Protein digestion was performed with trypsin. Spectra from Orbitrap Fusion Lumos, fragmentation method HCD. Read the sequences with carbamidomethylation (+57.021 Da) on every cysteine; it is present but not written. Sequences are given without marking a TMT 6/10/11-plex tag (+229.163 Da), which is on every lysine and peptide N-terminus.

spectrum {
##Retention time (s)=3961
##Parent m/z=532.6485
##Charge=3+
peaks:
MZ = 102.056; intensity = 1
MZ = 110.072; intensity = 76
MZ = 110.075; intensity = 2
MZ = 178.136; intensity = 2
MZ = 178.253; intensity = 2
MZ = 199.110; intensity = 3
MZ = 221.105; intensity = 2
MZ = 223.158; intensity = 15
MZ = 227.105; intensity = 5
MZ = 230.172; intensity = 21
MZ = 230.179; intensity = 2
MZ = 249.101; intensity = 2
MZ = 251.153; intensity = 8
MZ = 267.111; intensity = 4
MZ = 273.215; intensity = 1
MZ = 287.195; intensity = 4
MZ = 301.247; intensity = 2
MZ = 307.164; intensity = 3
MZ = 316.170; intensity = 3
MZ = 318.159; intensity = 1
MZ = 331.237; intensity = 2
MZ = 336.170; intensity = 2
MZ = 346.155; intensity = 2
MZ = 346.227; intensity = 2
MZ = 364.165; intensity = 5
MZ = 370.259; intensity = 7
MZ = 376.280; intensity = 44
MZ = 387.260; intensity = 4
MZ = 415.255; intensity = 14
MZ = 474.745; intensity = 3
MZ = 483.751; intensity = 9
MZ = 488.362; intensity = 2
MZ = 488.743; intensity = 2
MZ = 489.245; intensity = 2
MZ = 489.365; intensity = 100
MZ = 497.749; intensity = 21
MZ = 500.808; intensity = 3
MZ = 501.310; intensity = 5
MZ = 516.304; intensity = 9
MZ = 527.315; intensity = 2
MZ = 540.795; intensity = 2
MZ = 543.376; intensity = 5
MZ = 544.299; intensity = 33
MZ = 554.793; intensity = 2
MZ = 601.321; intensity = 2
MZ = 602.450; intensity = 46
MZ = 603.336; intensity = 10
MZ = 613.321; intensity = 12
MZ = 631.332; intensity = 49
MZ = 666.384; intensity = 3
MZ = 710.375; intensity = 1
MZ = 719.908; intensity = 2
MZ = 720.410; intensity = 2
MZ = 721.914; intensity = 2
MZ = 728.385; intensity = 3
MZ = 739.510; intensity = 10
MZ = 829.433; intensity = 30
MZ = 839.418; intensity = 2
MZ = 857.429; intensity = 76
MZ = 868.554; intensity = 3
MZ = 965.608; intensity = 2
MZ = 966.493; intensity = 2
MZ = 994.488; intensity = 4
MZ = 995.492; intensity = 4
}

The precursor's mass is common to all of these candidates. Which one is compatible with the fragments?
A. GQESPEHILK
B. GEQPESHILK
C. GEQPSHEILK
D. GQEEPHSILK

A, namely GQESPEHILK. Matching the b and y ions to the spectrum gives 15 for A, 10 for B, 9 for C and 8 for D.

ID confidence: 0.99
Interpreted peaks:
102.06,imm(E)
110.07,imm(H)
199.11,int(PE-CO)
223.16,int(HI-CO)
227.11,int(PE)
230.17,cleaved tag
249.10,int(EH-H2O)
251.15,int(HI)
267.11,int(EH)
287.20,b1
346.16,int(PEH-H2O)
364.17,int(PEH)
370.26,y4(2+)
376.28,y1
387.26,a2
415.26,b2
488.74,b7-H2O(2+)
489.25,b7-H2O(2+)+i
489.37,y2
497.75,b7(2+)
516.30,a3
544.30,b3
602.45,y3
603.34,a4
613.32,b4-H2O
631.33,b4
710.38,b5-H2O
728.39,b5
739.51,y4
829.43,a6
839.42,b6-H2O
857.43,b6
868.55,y5
965.61,y6
966.49,a7
994.49,b7
995.49,b7+i